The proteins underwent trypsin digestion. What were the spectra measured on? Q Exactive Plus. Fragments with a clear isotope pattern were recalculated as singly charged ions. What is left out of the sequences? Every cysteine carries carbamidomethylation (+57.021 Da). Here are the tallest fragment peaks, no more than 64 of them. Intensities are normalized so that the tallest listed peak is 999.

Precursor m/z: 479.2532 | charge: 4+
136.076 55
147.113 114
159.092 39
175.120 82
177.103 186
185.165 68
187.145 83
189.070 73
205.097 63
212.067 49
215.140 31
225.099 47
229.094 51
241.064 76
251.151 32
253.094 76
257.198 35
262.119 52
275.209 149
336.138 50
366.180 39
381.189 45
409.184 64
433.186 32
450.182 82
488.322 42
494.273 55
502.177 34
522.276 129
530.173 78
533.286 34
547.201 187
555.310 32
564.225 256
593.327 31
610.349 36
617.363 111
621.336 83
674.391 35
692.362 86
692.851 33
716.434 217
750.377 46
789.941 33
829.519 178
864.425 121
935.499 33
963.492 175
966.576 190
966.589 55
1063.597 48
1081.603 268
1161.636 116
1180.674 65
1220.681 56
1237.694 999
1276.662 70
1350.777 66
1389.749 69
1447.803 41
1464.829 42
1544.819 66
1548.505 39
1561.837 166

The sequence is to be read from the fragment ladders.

Neutral mass 1912.984 Da (precursor m/z 479.2532, 4+).

y ladder, read from the C-terminal end, beginning with water plus a proton (19.018):
y1 147.113: +128.095 = K
y2 275.209: +128.096 = K
y4 488.322: +213.113 = a gap (could be G + R, or N + V, in either order)
y5 617.363: +129.041 = E
y6 716.434: +99.071 = V
y7 829.519: +113.085 = L/I
y8 966.576: +137.057 = H
y9 1081.603: +115.027 = D
y10 1180.674: +99.071 = V
y11 1237.694: +57.020 = G
y12 1350.777: +113.083 = L/I
y13 1464.829: +114.052 = N
Subtracting the last y ion from MH+: 449.16 = a stretch of undetermined residues

b series read N-terminus first; origin at a proton (1.007):
b2 189.070: +188.063 = a gap (could be G + M, or S + T, in either order)
b3 336.138: +147.068 = F
b4 450.182: +114.044 = N
b5 564.225: +114.043 = N

Together the steps give (188.063 Da)FNNLGVDHLVE(213.113 Da)KK, with each open stretch written as its mass. Each L may be isoleucine.

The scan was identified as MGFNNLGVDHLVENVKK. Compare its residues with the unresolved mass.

MG weighs 188.062, for the gap of 188.063.
NV weighs 213.111, for the gap of 213.113.
The whole peptide comes to 1912.983 Da, against 1912.984 measured.

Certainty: high, 99%
Interpreted peaks: 1237.694 = y11, 1081.603 = y9, 564.225 = b5, 716.434 = y6, 966.576 = y8, 547.201 = b5-NH3, 177.103 = int GF-CO, 829.519 = y7, 1561.837 = y14-NH3, 275.209 = y2, 147.113 = y1, 617.363 = y5, 450.182 = b4, 253.094 = int DH, 189.070 = b2, 1350.777 = y12, 1180.674 = y10, 409.184 = int GVDH, 205.097 = int GF, 262.119 = int FN, 229.094 = int NN, 336.138 = b3, 1063.597 = y9-H2O, 225.099 = int DH-CO, 488.322 = y4, 1464.829 = y13, 1447.803 = y13-NH3, 366.180 = int DHL, 610.349 = y11-H2O²⁺, 257.198 = y2-H2O, 789.941 = y14²⁺, 251.151 = int HL, 433.186 = int GFNN